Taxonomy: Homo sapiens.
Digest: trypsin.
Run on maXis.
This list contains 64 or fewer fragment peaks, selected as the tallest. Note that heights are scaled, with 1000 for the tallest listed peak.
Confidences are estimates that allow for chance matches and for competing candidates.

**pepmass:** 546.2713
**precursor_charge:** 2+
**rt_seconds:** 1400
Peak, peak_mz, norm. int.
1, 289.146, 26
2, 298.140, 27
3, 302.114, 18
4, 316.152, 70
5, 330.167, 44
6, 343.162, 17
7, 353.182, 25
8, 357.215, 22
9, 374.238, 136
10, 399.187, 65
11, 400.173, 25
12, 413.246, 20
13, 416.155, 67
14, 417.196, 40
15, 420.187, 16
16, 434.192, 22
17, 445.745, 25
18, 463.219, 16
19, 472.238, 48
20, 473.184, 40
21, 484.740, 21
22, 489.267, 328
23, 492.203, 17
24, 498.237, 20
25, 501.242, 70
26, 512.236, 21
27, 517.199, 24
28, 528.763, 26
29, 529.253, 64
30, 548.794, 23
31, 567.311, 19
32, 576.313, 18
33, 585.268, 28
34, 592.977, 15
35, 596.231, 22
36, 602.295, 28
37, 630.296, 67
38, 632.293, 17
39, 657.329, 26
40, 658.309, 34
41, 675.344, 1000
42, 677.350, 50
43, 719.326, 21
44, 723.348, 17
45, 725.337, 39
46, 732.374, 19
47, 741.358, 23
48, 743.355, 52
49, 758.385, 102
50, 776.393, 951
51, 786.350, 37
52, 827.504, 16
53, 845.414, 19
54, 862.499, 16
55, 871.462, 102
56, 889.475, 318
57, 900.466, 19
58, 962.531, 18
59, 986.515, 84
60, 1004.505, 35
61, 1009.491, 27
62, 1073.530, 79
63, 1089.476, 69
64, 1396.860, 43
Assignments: 298.140 [b3-H2O] | 302.114 [int WD] | 316.152 [b3] | 330.167 [int DLT] | 343.162 [int DNL] | 357.215 [y3-NH3] | 374.238 [y3] | 399.187 [b4-H2O] | 416.155 [int WDN] | 417.196 [b4] | 472.238 [y4-NH3] | 489.267 [y4] | 585.268 [b5-H2O] | 657.329 [y5-H2O] | 658.309 [y5-NH3] | 675.344 [y5] | 758.385 [y6-H2O] | 776.393 [y6] | 871.462 [y7-H2O] | 889.475 [y7] | 1004.505 [y8]
Candidates:
* SDLTWDNLK, secure, 99%
Modified residues: none | Calculated mass: 1090.5295 Da | Error: -1.3 ppm | Matched intensity: 72% | Bonds covered: 6 of 8 | Protein match: Serotransferrin (TF, P02787) | Location: 456-464 | Protein's organism: Homo sapiens | Observed mass: 1090.528 Da | Peptide ends: one end was not made by the enzyme